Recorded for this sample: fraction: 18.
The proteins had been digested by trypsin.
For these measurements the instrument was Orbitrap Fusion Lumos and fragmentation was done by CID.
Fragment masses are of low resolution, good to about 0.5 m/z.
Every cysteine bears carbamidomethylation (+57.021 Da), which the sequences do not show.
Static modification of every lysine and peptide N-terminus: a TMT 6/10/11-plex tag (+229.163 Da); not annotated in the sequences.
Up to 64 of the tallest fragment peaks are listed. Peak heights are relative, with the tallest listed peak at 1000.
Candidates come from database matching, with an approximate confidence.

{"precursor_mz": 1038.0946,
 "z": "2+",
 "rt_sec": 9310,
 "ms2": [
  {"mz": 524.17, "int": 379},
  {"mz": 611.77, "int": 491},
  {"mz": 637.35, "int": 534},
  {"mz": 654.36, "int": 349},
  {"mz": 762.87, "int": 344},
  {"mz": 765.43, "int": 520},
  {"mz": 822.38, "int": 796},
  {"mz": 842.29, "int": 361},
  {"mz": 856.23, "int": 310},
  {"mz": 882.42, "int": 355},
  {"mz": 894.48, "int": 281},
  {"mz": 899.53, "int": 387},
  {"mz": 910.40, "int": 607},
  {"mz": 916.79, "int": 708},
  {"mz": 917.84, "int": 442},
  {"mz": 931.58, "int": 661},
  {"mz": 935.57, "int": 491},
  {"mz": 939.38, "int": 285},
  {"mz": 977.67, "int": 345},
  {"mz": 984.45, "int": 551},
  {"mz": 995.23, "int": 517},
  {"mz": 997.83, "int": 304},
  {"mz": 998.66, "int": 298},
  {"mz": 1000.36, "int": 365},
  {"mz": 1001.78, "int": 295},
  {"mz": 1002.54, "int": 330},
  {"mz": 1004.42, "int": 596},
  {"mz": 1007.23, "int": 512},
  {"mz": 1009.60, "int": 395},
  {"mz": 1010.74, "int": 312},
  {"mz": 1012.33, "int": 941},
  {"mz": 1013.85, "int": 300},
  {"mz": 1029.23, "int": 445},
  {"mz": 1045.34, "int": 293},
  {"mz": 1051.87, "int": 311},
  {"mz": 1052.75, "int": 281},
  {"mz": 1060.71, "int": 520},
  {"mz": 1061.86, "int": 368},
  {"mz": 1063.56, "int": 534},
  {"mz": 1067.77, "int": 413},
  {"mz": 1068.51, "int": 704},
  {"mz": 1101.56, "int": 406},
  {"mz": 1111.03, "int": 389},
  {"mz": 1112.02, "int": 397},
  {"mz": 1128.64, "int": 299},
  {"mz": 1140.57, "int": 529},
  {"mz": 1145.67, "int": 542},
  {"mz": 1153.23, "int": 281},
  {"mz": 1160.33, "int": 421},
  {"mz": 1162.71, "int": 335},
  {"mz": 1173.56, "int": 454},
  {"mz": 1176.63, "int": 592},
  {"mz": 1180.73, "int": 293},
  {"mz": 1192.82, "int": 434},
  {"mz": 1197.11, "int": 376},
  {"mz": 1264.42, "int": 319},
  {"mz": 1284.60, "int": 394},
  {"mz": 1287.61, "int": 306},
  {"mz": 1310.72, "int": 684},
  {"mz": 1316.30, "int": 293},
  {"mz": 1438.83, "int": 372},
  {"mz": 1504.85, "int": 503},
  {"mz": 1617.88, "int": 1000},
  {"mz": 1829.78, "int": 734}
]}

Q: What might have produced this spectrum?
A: FFLQGIQLNTILPDAR (99%)

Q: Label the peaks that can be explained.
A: 899.53 (y8) | 1140.57 (y10) | 1310.72 (y12) | 1438.83 (y13) | 524.17 (b2) | 637.35 (b3) | 765.43 (b4) | 822.38 (b5) | 935.57 (b6) | 1063.56 (b7) | 1176.63 (b8) | 1504.85 (b11) | 1617.88 (b12) | 1029.23 (p-H2O^2)

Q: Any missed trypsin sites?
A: No.

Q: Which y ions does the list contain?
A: y8, y10, y12 and y13.